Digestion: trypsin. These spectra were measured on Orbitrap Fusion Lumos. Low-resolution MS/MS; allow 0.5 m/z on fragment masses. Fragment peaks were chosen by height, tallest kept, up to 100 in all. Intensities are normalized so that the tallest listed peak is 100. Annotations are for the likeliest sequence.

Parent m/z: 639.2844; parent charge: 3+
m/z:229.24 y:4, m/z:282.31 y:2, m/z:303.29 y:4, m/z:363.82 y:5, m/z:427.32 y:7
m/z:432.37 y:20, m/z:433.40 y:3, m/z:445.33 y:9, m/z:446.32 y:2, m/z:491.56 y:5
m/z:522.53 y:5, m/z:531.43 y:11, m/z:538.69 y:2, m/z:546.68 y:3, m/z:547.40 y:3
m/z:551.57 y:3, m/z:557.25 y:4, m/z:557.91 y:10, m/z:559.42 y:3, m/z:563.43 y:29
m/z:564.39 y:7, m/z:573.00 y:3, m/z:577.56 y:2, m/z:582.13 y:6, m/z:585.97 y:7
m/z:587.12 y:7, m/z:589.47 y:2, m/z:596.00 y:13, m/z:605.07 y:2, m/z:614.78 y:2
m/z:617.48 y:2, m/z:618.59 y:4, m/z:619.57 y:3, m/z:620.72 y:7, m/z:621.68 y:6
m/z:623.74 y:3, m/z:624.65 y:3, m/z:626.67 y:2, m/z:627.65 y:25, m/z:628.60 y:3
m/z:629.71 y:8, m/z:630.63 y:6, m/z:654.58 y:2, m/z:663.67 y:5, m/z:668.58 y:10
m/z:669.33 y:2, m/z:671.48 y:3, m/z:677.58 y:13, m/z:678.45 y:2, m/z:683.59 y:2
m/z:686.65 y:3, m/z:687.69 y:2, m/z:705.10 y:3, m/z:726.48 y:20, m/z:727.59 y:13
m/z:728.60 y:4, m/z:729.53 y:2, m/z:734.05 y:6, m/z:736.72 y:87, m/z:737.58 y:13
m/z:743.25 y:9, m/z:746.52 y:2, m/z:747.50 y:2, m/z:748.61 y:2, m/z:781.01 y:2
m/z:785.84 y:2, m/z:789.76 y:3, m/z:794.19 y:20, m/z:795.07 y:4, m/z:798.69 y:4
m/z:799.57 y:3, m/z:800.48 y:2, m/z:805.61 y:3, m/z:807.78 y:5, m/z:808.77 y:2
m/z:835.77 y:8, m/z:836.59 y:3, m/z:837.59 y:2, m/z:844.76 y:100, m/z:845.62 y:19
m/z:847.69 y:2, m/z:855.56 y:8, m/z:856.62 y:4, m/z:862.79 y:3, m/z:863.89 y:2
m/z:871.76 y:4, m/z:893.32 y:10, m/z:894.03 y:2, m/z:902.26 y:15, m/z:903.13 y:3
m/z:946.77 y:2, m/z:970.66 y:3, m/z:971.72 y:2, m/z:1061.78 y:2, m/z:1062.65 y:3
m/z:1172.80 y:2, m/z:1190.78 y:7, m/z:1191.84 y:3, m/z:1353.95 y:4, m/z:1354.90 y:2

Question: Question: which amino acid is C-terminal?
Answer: The residue is arginine (R).

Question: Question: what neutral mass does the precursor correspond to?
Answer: The calculation (m/z − 1.00728) × 3 returns 1914.831 Da.

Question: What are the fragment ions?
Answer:
| m/z | ion |
|---|---|
| 303.29 | y2 +QR |
| 432.37 | y3 +E |
| 563.43 | y4 +M |
| 282.31 | y4^2 |
| 726.48 | y5 +Y |
| 363.82 | y5^2 |
| 855.56 | y6 +E |
| 970.66 | y7 +D |
| 559.42 | y8^2 +F |
| 736.72 | y11^2 +PEK |
| 794.19 | y12^2 +D |
| 844.76 | y13^2 +T |
| 902.26 | y14^2 +D |
| 229.24 | b2 +LD |
| 445.33 | b4 +TD |
| 671.48 | b6 +PE |
| 531.43 | b9^2 +KFD |
| 1190.78 | b10 +E |
| 596.00 | b10^2 |
| 677.58 | b11^2 +Y |
| 743.25 | b12^2 +M |
| 427.32 | b4-H2O |
| 668.58 | b11-H2O^2 |
| 433.40 | y3 13C |
| 446.32 | b4 13C |
| 564.39 | y4 13C |
| 856.62 | y6 13C |
| 971.72 | y7 13C |
| 1191.84 | b10 13C |

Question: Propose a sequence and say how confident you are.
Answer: LDTDPEKFDEYMEQR
Probability: 99%
Lower-ranked matches: none

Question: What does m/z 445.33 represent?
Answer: Ion b4 is the peak at m/z 445.33: the first 4 residues (LDTD), charge 1+.

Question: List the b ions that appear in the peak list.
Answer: b2, b4, b6, b9, b10, b11 and b12.

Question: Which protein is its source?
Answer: Uncharacterized protein (SELMODRAFT_437723, D8QP52), residues 175 to 189 (shared; other genes: 1).

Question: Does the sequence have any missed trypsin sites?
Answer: 1 (after K7).